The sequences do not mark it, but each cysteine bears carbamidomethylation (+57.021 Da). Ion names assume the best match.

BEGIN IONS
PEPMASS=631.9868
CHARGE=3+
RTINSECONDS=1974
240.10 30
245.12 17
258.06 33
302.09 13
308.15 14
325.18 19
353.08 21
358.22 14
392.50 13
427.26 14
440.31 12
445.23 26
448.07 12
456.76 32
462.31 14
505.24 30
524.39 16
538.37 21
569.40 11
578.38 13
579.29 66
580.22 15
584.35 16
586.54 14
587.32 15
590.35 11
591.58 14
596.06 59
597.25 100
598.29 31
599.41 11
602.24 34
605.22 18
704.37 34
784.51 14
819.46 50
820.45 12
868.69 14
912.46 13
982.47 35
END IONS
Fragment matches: 505.24 [y5], 704.37 [y7], 819.46 [y8], 982.47 [y9], 524.39 [y15(3+)], 784.51 [b7], 912.46 [b9], 456.76 [b9(2+)], 538.37 [b10(2+)], 596.06 [b11(2+)], 448.07 [y4 or b9-H2O(2+)], 820.45 [y8 isotope]
Proposed peptide: (fo)-SAHKGFKGAYDAQGTLSK, 15%; S(fo)AHKGFKGAYDAQGTLSK, 10%; SAHKGFK(fo)GAYDAQGTLSK, 10%
These differ only in where the modification sits.
Precursor neutral mass: 1892.939 Da

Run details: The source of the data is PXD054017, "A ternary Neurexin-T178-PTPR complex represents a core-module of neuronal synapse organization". The study covers Mus musculus and Rattus norvegicus. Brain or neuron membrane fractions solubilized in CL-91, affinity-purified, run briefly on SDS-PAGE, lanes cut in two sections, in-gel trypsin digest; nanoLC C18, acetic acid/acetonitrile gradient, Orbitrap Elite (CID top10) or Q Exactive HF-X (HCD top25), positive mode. The sample: material: brain membrane fraction; treatment: affinity purification with anti-GBRG2; method: Orbitrap Elite, CID top10. Proteolysis: trypsin. Fragments were measured at unit resolution, so match them within 0.5 m/z.